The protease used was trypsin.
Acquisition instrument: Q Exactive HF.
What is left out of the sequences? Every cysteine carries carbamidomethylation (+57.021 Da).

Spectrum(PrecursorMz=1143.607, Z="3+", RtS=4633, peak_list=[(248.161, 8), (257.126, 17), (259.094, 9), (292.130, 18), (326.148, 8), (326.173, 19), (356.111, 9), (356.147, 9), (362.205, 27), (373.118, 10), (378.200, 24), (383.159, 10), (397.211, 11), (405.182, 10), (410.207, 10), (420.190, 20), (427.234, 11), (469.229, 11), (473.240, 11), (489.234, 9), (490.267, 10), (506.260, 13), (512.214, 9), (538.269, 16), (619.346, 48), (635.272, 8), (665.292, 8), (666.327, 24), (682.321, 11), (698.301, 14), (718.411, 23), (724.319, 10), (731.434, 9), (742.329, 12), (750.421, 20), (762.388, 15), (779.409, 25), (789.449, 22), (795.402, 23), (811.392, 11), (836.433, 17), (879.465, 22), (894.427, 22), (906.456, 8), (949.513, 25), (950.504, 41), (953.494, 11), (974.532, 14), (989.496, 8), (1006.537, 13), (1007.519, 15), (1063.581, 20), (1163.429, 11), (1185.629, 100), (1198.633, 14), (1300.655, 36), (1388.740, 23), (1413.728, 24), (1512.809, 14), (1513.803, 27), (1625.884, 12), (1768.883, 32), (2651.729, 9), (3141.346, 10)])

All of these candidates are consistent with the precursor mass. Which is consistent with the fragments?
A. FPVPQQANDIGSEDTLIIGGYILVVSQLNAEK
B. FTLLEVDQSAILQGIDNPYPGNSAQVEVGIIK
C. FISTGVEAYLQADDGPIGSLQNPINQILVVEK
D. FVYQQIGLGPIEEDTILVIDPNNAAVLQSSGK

The answer is D, FVYQQIGLGPIEEDTILVIDPNNAAVLQSSGK. Ion matches (b and y): 0 for A, 2 for B, 1 for C and 18 for D.

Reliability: good, 90%
Peak labels: internal-QQ at 257.126 | internal-EE at 259.094 | internal-YQ at 292.130 | internal-PNN at 326.148 | internal-IDP at 326.173 | y4 at 378.200 | internal-GPIE at 397.211 | b3 at 410.207 | internal-YQQ at 420.190 | internal-QQIG at 427.234 | internal-PIEE at 469.229 | y5-NH3 at 489.234 | y5 at 506.260 | b4 at 538.269 | y6 at 619.346 | b5 at 666.327 | y7 at 718.411 | b6-NH3 at 762.388 | b6 at 779.409 | y8 at 789.449 | b7 at 836.433 | b8 at 949.513 | y10 at 974.532 | b9 at 1006.537 | y12 at 1185.629 | y13 at 1300.655 | y14 at 1413.728 | y15 at 1512.809 | y16 at 1625.884